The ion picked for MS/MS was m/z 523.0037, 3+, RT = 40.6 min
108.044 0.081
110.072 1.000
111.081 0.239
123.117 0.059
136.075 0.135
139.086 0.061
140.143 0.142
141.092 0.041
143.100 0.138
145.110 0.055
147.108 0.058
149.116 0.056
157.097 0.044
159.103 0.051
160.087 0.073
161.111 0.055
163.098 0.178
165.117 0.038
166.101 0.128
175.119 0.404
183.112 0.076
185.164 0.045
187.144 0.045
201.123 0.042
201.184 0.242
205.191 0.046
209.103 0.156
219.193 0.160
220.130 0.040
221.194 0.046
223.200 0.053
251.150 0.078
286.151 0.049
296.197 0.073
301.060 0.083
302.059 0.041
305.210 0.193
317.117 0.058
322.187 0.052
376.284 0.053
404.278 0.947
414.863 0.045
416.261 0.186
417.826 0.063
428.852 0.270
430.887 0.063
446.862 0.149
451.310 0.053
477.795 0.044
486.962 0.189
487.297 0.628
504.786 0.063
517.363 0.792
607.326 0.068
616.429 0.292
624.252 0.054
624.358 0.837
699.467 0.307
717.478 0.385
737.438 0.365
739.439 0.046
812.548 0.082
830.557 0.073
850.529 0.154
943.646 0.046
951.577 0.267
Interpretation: (itraq8)-VLVTLLHALQR
Chance of being right: 99%
Also possible: none
Molecular formula: C65[13C]7H127N20[15N]O17
Intensity explained: 68%
Cleavages seen: 9 of 10
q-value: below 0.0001
Neutral mass: 1565.989 Da
Residues whose order the peaks leave open: L9-Q10
Peak assignments: 175.119 (y1+); 416.261 (y3+); 487.297 (y4+); 624.358 (y5+); 737.438 (y6+); 850.529 (y7+); 951.577 (y8+); 404.278 (b1+); 517.363 (b2+); 616.429 (b3+); 717.478 (b4+); 830.557 (b5+); 943.646 (b6+); 286.151 (y2-NH3+); 607.326 (y5-NH3+); 699.467 (b4-H2O+); 812.548 (b5-H2O+); 376.284 (a1+); 183.112 (int(VT-H2O)); 201.123 (int(VT)); 209.103 (int(HA)); 251.150 (int(LH)); 322.187 (int(LHA)); 110.072 (Imm-H); 305.210 (intact tag)

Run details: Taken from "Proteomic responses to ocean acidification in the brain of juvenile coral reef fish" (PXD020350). Source species: Acanthochromis polyacanthus. Sample conditions: material: whole brain; time: juvenile, 5 weeks old; extract: protein, tryptic peptides, SCX fractionated; mixed channels: control and elevated CO2 (short-term, long-term, inter-generational) for sensitive and tolerant parental phenotypes. Proteolysis: trypsin. Run on Q Exactive HF.